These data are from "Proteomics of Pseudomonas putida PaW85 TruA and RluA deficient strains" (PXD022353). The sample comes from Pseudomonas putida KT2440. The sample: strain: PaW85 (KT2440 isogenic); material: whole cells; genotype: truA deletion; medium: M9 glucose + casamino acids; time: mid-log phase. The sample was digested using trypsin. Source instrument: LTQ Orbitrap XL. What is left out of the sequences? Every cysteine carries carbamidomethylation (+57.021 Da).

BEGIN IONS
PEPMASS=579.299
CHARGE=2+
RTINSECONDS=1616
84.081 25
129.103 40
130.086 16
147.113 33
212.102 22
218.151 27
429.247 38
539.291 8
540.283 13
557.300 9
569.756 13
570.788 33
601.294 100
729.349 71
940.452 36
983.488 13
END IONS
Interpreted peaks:
84.081	immonium K-NH3
129.103	y1-H2O
130.086	y1-NH3
147.113	y1
212.102	int. PN
218.151	y2
429.247	y4
540.283	y5-NH3
557.300	y5
570.788	prec-NH3^2
601.294	b5
729.349	b6
940.452	b8
Candidate sequences:
1. LRTDDQPNAK	0.90
Mods: none
Elemental formula: C47H80N16O18
Bonds covered: 4 of 9
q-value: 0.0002
Protein: Processin peptidase (PP_5112, Q88CR8)
Organism: Pseudomonas putida
Precursor neutral mass: 1156.583 Da
Order taken from the database: L1-D5, P7-N8